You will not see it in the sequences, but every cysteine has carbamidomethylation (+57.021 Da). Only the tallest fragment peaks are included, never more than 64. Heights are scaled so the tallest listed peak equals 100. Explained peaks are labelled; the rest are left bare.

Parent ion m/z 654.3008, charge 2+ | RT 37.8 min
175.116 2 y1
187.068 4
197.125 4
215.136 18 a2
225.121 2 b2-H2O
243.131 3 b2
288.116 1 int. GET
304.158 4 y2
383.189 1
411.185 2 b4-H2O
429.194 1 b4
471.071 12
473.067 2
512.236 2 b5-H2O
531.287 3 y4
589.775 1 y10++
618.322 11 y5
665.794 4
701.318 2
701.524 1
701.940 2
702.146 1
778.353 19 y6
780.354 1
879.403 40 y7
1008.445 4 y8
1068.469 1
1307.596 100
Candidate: EIGETCSNIER
P(correct): 99%
Chemical formula: C51H86N16O22S | Calculated monoisotopic mass: 1306.5823 Da | Precursor mass error: +3.6 ppm | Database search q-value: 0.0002 | Protein: Large ribosomal subunit protein uL6 (rpl6, A0A1N5VXC9) | Residues: 145-155 | Protein's organism: Cuniculiplasma divulgatum

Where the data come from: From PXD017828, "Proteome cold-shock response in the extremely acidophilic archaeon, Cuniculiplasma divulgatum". Sample source (organism): Cuniculiplasma divulgatum. The sample: strain: S5 (JCM 30642T); material: cells; medium: modified DSMZ medium 88. The sample was digested using trypsin.